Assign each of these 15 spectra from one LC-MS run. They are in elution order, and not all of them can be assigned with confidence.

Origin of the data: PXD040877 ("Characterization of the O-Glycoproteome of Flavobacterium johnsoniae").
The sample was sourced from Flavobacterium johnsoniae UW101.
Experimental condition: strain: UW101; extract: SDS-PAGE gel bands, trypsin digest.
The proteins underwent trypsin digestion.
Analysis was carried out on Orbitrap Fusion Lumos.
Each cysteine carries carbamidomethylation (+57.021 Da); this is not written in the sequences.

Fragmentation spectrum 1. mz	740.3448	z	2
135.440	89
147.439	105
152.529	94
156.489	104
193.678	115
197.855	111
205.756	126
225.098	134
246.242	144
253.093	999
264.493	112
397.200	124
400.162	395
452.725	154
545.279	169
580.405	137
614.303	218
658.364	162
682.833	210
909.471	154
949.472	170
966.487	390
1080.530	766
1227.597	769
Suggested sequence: DHFNGGGHINAAGGR
How sure: confident
Could also be: none in contention
Fragment matches:
135.440	89 "none"
147.439	105 "none"
152.529	94 "none"
156.489	104 "none"
193.678	115 "none"
197.855	111 "none"
205.756	126 "none"
225.098	134 "a2"
246.242	144 "none"
253.093	999 "b2"
264.493	112 "none"
397.200	124 "none"
400.162	395 "b3"
452.725	154 "none"
545.279	169 "y6"
580.405	137 "none"
614.303	218 "y13++"
658.364	162 "y7"
682.833	210 "y14++"
909.471	154 "y10"
949.472	170 "none"
966.487	390 "y11"
1080.530	766 "y12"
1227.597	769 "y13"

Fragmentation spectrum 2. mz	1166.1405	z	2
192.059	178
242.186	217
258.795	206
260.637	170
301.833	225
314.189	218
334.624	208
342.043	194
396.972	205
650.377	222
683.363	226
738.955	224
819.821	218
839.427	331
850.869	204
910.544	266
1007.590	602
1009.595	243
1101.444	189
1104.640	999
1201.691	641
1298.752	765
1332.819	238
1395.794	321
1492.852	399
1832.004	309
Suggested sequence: EEIKPNQPPPPPPPPKVDQVK
How sure: fairly confident
Could also be: none in contention
Fragment matches:
192.059	178 "none"
242.186	217 "internal IK"
258.795	206 "none"
260.637	170 "none"
301.833	225 "none"
314.189	218 "none"
334.624	208 "none"
342.043	194 "none"
396.972	205 "none"
650.377	222 "none"
683.363	226 "none"
738.955	224 "none"
819.821	218 "none"
839.427	331 "b7"
850.869	204 "none"
910.544	266 "y8"
1007.590	602 "y9"
1009.595	243 "none"
1101.444	189 "none"
1104.640	999 "y10"
1201.691	641 "y11"
1298.752	765 "y12"
1332.819	238 "none"
1395.794	321 "y13"
1492.852	399 "y14"
1832.004	309 "y17"

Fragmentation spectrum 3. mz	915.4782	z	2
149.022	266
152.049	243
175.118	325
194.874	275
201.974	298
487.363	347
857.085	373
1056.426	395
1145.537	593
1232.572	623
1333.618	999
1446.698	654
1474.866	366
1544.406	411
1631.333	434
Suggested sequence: KVGVLTSGGDSPGMNAAIR
How sure: fairly confident
Could also be: none in contention
Fragment matches:
149.022	266 "none"
152.049	243 "none"
175.118	325 "y1"
194.874	275 "none"
201.974	298 "none"
487.363	347 "none"
857.085	373 "none"
1056.426	395 "none"
1145.537	593 "y12"
1232.572	623 "y13"
1333.618	999 "y14"
1446.698	654 "y15"
1474.866	366 "none"
1544.406	411 "none"
1631.333	434 "none"

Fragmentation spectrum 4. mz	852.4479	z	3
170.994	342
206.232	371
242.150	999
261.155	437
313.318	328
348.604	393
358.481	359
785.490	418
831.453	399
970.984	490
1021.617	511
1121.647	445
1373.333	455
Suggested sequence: IQIM[Oxidation]IDKGM[Oxidation]DNDKHVLQGLINK
How sure: tentative
Could also be: none in contention
Fragment matches:
170.994	342 "none"
206.232	371 "none"
242.150	999 "b2"
261.155	437 "y2"
313.318	328 "none"
348.604	393 "none"
358.481	359 "none"
785.490	418 "y7"
831.453	399 "none"
970.984	490 "none"
1021.617	511 "y9"
1121.647	445 "none"
1373.333	455 "none"

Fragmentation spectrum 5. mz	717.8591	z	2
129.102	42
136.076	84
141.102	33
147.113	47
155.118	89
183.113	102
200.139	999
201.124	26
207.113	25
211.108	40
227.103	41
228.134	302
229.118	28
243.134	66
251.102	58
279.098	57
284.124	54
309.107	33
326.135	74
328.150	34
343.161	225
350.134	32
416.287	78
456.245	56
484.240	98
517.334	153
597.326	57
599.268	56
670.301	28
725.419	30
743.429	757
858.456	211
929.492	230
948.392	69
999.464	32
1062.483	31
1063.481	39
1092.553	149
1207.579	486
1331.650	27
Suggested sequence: NIDYADPETGVIK
How sure: confident
Could also be: none in contention
Fragment matches:
129.102	42 "y1-H2O"
136.076	84 "Imm-Y"
141.102	33 "none"
147.113	47 "y1"
155.118	89 "none"
183.113	102 "none"
200.139	999 "a2"
201.124	26 "internal ID-CO"
207.113	25 "none"
211.108	40 "b2-NH3"
227.103	41 "internal PE"
228.134	302 "b2"
229.118	28 "internal ID"
243.134	66 "none"
251.102	58 "internal DY-CO"
279.098	57 "internal DY"
284.124	54 "internal ADP"
309.107	33 "none"
326.135	74 "b3-NH3"
328.150	34 "internal PET"
343.161	225 "b3"
350.134	32 "internal DYA"
416.287	78 "y4"
456.245	56 "y9-H2O++"
484.240	98 "internal PETGV"
517.334	153 "y5"
597.326	57 "internal PETGVI"
599.268	56 "none"
670.301	28 "none"
725.419	30 "y7-H2O"
743.429	757 "y7"
858.456	211 "y8"
929.492	230 "y9"
948.392	69 "none"
999.464	32 "none"
1062.483	31 "none"
1063.481	39 "none"
1092.553	149 "y10"
1207.579	486 "y11"
1331.650	27 "none"

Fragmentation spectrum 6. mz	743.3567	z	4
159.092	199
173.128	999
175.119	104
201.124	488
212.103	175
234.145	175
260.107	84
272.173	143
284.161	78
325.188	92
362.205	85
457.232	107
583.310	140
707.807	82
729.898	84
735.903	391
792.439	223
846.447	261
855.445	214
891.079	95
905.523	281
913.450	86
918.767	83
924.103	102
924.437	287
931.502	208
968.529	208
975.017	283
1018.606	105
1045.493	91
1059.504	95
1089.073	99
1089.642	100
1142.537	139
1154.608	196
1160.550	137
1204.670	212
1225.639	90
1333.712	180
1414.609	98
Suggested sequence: TVVCNIGHFDNEIDMAWLNKNHGASK
How sure: fairly confident
Could also be: none in contention
Fragment matches:
159.092	199 "Imm-W"
173.128	999 "a2"
175.119	104 "none"
201.124	488 "b2"
212.103	175 "none"
234.145	175 "y2"
260.107	84 "internal VC"
272.173	143 "none"
284.161	78 "none"
325.188	92 "none"
362.205	85 "y4"
457.232	107 "none"
583.310	140 "none"
707.807	82 "none"
729.898	84 "none"
735.903	391 "none"
792.439	223 "none"
846.447	261 "none"
855.445	214 "y8"
891.079	95 "y23+++"
905.523	281 "none"
913.450	86 "none"
918.767	83 "none"
924.103	102 "y24+++"
924.437	287 "y24+++ iso1"
931.502	208 "none"
968.529	208 "y9"
975.017	283 "none"
1018.606	105 "none"
1045.493	91 "y18++"
1059.504	95 "none"
1089.073	99 "none"
1089.642	100 "none"
1142.537	139 "y20++"
1154.608	196 "y10"
1160.550	137 "none"
1204.670	212 "none"
1225.639	90 "y11"
1333.712	180 "none"
1414.609	98 "none"

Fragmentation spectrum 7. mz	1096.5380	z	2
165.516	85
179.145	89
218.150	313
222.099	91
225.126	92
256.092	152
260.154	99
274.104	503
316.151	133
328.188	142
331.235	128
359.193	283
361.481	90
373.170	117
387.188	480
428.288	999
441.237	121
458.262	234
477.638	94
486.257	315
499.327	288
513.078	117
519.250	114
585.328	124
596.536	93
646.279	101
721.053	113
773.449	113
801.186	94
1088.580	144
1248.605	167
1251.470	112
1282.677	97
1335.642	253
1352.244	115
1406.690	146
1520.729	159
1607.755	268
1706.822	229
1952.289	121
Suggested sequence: ASDLVVSNASCTTNCLAPLAK
How sure: confident
Could also be: none in contention
Fragment matches:
165.516	85 "none"
179.145	89 "none"
218.150	313 "y2"
222.099	91 "none"
225.126	92 "none"
256.092	152 "b3-H2O"
260.154	99 "none"
274.104	503 "b3"
316.151	133 "internal SDL"
328.188	142 "internal DLV"
331.235	128 "y3"
359.193	283 "a4"
361.481	90 "none"
373.170	117 "none"
387.188	480 "b4"
428.288	999 "y4"
441.237	121 "none"
458.262	234 "a5"
477.638	94 "none"
486.257	315 "b5"
499.327	288 "y5"
513.078	117 "none"
519.250	114 "none"
585.328	124 "b6"
596.536	93 "none"
646.279	101 "none"
721.053	113 "none"
773.449	113 "none"
801.186	94 "none"
1088.580	144 "y10"
1248.605	167 "y11"
1251.470	112 "none"
1282.677	97 "none"
1335.642	253 "y12"
1352.244	115 "none"
1406.690	146 "y13"
1520.729	159 "y14"
1607.755	268 "y15"
1706.822	229 "y16"
1952.289	121 "none"

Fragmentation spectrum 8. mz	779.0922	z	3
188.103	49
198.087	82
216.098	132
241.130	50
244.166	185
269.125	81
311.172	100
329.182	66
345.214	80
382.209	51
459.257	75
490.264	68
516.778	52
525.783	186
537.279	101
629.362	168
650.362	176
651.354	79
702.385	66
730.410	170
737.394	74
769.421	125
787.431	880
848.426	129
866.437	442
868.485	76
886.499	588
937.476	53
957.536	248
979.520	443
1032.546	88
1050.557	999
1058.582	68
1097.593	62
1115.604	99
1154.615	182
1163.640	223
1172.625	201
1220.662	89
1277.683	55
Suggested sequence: NTLAHLSEIALGGTAVGTGLNTPK
How sure: confident
Could also be: none in contention
Fragment matches:
188.103	49 "a2"
198.087	82 "b2-H2O"
216.098	132 "b2"
241.130	50 "none"
244.166	185 "y2"
269.125	81 "none"
311.172	100 "b3-H2O"
329.182	66 "b3"
345.214	80 "y3"
382.209	51 "b4-H2O"
459.257	75 "y4"
490.264	68 "b9++"
516.778	52 "b10-H2O++"
525.783	186 "b10++"
537.279	101 "b5"
629.362	168 "y6"
650.362	176 "b6"
651.354	79 "none"
702.385	66 "none"
730.410	170 "y7"
737.394	74 "b7"
769.421	125 "y8-H2O"
787.431	880 "y8"
848.426	129 "b8-H2O"
866.437	442 "b8"
868.485	76 "y9-H2O"
886.499	588 "y9"
937.476	53 "none"
957.536	248 "y10"
979.520	443 "b9"
1032.546	88 "b10-H2O"
1050.557	999 "b10"
1058.582	68 "y11"
1097.593	62 "y12-H2O"
1115.604	99 "y12"
1154.615	182 "y13-H2O"
1163.640	223 "b11"
1172.625	201 "y13"
1220.662	89 "b12"
1277.683	55 "b13"

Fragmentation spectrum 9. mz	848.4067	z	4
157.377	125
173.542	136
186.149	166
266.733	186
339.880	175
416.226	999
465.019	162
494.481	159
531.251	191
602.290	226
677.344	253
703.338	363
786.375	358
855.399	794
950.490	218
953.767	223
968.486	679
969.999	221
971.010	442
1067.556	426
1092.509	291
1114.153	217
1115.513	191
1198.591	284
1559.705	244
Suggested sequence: VIHDNFEIVEGLM[Oxidation]TTVHATTSTQM[Oxidation]TADGPSR
How sure: tentative
Could also be: none in contention
Fragment matches:
157.377	125 "none"
173.542	136 "none"
186.149	166 "none"
266.733	186 "none"
339.880	175 "none"
416.226	999 "y4"
465.019	162 "none"
494.481	159 "none"
531.251	191 "y5"
602.290	226 "y6"
677.344	253 "none"
703.338	363 "y7"
786.375	358 "y8-CH4SO"
855.399	794 "b7"
950.490	218 "none"
953.767	223 "none"
968.486	679 "b8"
969.999	221 "none"
971.010	442 "none"
1067.556	426 "b9"
1092.509	291 "none"
1114.153	217 "none"
1115.513	191 "none"
1198.591	284 "none"
1559.705	244 "none"

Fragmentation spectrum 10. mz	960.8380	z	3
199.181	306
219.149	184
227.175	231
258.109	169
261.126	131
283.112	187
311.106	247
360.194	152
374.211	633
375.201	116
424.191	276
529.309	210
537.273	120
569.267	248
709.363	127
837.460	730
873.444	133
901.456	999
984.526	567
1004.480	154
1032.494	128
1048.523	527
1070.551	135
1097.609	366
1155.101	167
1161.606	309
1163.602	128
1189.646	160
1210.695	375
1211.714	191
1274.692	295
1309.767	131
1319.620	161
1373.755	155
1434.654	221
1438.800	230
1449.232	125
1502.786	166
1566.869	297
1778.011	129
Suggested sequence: LIM[Oxidation]YLTNNASIQEVLLFPQM[Oxidation]RPEK
How sure: fairly confident
Could also be: none in contention
Fragment matches:
199.181	306 "a2"
219.149	184 "none"
227.175	231 "b2"
258.109	169 "none"
261.126	131 "none"
283.112	187 "none"
311.106	247 "none"
360.194	152 "none"
374.211	633 "b3"
375.201	116 "none"
424.191	276 "internal IM[Oxidation]Y"
529.309	210 "y4"
537.273	120 "b4"
569.267	248 "none"
709.363	127 "none"
837.460	730 "y7-CH4SO"
873.444	133 "none"
901.456	999 "y7"
984.526	567 "y8-CH4SO"
1004.480	154 "none"
1032.494	128 "none"
1048.523	527 "y8"
1070.551	135 "none"
1097.609	366 "y9-CH4SO"
1155.101	167 "none"
1161.606	309 "y9"
1163.602	128 "none"
1189.646	160 "none"
1210.695	375 "y10-CH4SO"
1211.714	191 "none"
1274.692	295 "y10"
1309.767	131 "y11-CH4SO"
1319.620	161 "none"
1373.755	155 "y11"
1434.654	221 "none"
1438.800	230 "y12-CH4SO"
1449.232	125 "none"
1502.786	166 "none"
1566.869	297 "y13-CH4SO"
1778.011	129 "none"

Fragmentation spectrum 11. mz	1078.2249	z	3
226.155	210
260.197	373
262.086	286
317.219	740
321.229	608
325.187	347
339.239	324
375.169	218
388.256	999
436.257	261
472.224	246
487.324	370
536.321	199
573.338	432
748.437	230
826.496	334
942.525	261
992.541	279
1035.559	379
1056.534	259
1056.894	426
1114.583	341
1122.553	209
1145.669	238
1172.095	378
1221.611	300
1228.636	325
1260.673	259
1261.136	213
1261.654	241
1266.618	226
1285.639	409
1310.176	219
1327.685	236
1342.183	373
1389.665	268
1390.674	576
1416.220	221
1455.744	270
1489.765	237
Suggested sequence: KPLNM[Oxidation]ILDDGGDLTNM[Oxidation]VIDRYPELVAGIK
How sure: fairly confident
Could also be: none in contention
Fragment matches:
226.155	210 "b2"
260.197	373 "y2"
262.086	286 "internal NM[Oxidation]"
317.219	740 "y3"
321.229	608 "b3-H2O"
325.187	347 "internal PLN"
339.239	324 "b3"
375.169	218 "internal LNM[Oxidation]"
388.256	999 "y4"
436.257	261 "b4-NH3"
472.224	246 "internal PLNM[Oxidation]"
487.324	370 "y5"
536.321	199 "b5-CH4SO"
573.338	432 "y10++"
748.437	230 "none"
826.496	334 "none"
942.525	261 "none"
992.541	279 "b9-CH4SO"
1035.559	379 "none"
1056.534	259 "b9"
1056.894	426 "parent-CH4SO+++"
1114.583	341 "none"
1122.553	209 "b20++"
1145.669	238 "y10"
1172.095	378 "none"
1221.611	300 "b12-CH4SO"
1228.636	325 "none"
1260.673	259 "none"
1261.136	213 "none"
1261.654	241 "none"
1266.618	226 "none"
1285.639	409 "none"
1310.176	219 "none"
1327.685	236 "none"
1342.183	373 "none"
1389.665	268 "none"
1390.674	576 "none"
1416.220	221 "none"
1455.744	270 "none"
1489.765	237 "none"

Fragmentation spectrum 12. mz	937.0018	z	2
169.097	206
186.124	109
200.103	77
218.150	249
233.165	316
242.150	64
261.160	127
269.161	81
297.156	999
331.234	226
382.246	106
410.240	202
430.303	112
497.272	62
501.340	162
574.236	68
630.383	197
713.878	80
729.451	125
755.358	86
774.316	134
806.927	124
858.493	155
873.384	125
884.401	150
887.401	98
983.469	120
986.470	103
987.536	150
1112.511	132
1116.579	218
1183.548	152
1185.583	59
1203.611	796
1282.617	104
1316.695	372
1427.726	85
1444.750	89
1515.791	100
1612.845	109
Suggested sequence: FLPAQLSEEEVEAVIAK
How sure: confident
Could also be: none in contention
Fragment matches:
169.097	206 "internal PA"
186.124	109 "none"
200.103	77 "internal AQ"
218.150	249 "y2"
233.165	316 "a2"
242.150	64 "internal QL"
261.160	127 "b2"
269.161	81 "none"
297.156	999 "internal PAQ"
331.234	226 "y3"
382.246	106 "none"
410.240	202 "internal LPAQ"
430.303	112 "y4"
497.272	62 "internal PAQLS"
501.340	162 "y5"
574.236	68 "none"
630.383	197 "y6"
713.878	80 "y13-H2O++"
729.451	125 "y7"
755.358	86 "none"
774.316	134 "none"
806.927	124 "y15++"
858.493	155 "y8"
873.384	125 "none"
884.401	150 "none"
887.401	98 "none"
983.469	120 "none"
986.470	103 "none"
987.536	150 "y9"
1112.511	132 "none"
1116.579	218 "y10"
1183.548	152 "none"
1185.583	59 "none"
1203.611	796 "y11"
1282.617	104 "none"
1316.695	372 "y12"
1427.726	85 "y13-NH3"
1444.750	89 "y13"
1515.791	100 "y14"
1612.845	109 "y15"

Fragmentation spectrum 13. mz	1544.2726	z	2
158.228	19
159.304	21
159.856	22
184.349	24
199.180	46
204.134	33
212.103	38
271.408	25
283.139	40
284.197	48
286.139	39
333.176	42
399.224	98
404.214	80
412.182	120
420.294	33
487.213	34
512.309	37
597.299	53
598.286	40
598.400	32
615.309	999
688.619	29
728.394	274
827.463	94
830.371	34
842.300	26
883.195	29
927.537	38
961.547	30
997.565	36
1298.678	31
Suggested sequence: IIGIDLGTTNSCVSVMEGNEAVVIPNAEGK
How sure: fairly confident
Could also be: none in contention
Fragment matches:
158.228	19 "none"
159.304	21 "none"
159.856	22 "none"
184.349	24 "none"
199.180	46 "a2"
204.134	33 "y2"
212.103	38 "internal PN"
271.408	25 "none"
283.139	40 "internal PNA"
284.197	48 "b3"
286.139	39 "internal GID"
333.176	42 "y3"
399.224	98 "internal IGID"
404.214	80 "y4"
412.182	120 "internal PNAE"
420.294	33 "none"
487.213	34 "none"
512.309	37 "b5"
597.299	53 "y6-H2O"
598.286	40 "y6-NH3"
598.400	32 "none"
615.309	999 "y6"
688.619	29 "none"
728.394	274 "y7"
827.463	94 "y8"
830.371	34 "none"
842.300	26 "none"
883.195	29 "none"
927.537	38 "none"
961.547	30 "none"
997.565	36 "y10"
1298.678	31 "none"

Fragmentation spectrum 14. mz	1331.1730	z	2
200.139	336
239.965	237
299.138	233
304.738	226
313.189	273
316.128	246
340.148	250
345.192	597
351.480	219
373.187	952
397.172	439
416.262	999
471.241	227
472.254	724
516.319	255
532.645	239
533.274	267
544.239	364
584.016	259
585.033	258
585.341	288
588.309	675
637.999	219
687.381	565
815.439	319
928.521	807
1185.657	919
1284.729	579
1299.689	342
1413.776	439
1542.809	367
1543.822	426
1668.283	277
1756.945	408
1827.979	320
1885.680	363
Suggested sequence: QVEGFESGATLEEVGTVLQVGDGIAR
How sure: fairly confident
Could also be: none in contention
Fragment matches:
200.139	336 "a2"
239.965	237 "none"
299.138	233 "none"
304.738	226 "none"
313.189	273 "none"
316.128	246 "none"
340.148	250 "b3-NH3"
345.192	597 "none"
351.480	219 "none"
373.187	952 "none"
397.172	439 "b4-NH3"
416.262	999 "y4"
471.241	227 "none"
472.254	724 "none"
516.319	255 "none"
532.645	239 "none"
533.274	267 "none"
544.239	364 "b5-NH3"
584.016	259 "none"
585.033	258 "none"
585.341	288 "none"
588.309	675 "y6"
637.999	219 "none"
687.381	565 "y7"
815.439	319 "y8"
928.521	807 "y9"
1185.657	919 "y12"
1284.729	579 "y13"
1299.689	342 "none"
1413.776	439 "y14"
1542.809	367 "y15"
1543.822	426 "y15 iso1"
1668.283	277 "none"
1756.945	408 "y17"
1827.979	320 "y18"
1885.680	363 "none"

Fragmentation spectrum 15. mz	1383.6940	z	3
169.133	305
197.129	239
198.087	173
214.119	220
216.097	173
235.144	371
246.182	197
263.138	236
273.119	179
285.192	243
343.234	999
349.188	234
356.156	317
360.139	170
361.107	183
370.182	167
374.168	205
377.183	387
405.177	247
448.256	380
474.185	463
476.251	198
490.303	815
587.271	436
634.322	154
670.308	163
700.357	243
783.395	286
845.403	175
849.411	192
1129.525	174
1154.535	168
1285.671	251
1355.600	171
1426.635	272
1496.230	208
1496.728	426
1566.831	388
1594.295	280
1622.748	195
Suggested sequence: YVGGVSANTLPVPMMNIINGGSHSDAPIAFQEFMIFPVK
How sure: fairly confident
Could also be: none in contention
Fragment matches:
169.133	305 "internal PV-CO"
197.129	239 "internal PV"
198.087	173 "internal NT-H2O"
214.119	220 "internal VGG"
216.097	173 "internal NT"
235.144	371 "a2"
246.182	197 "y2"
263.138	236 "b2"
273.119	179 "internal SAN"
285.192	243 "none"
343.234	999 "y3"
349.188	234 "a4"
356.156	317 "none"
360.139	170 "internal PMM"
361.107	183 "none"
370.182	167 "none"
374.168	205 "internal SANT"
377.183	387 "b4"
405.177	247 "internal FQE"
448.256	380 "a5"
474.185	463 "internal PMMN"
476.251	198 "b5"
490.303	815 "y4"
587.271	436 "internal PMMNI"
634.322	154 "b7"
670.308	163 "internal PVPMMN"
700.357	243 "internal PMMNII"
783.395	286 "none"
845.403	175 "none"
849.411	192 "b9"
1129.525	174 "none"
1154.535	168 "none"
1285.671	251 "y10"
1355.600	171 "none"
1426.635	272 "none"
1496.230	208 "y27++"
1496.728	426 "y27++ iso1"
1566.831	388 "y13"
1594.295	280 "y29++"
1622.748	195 "none"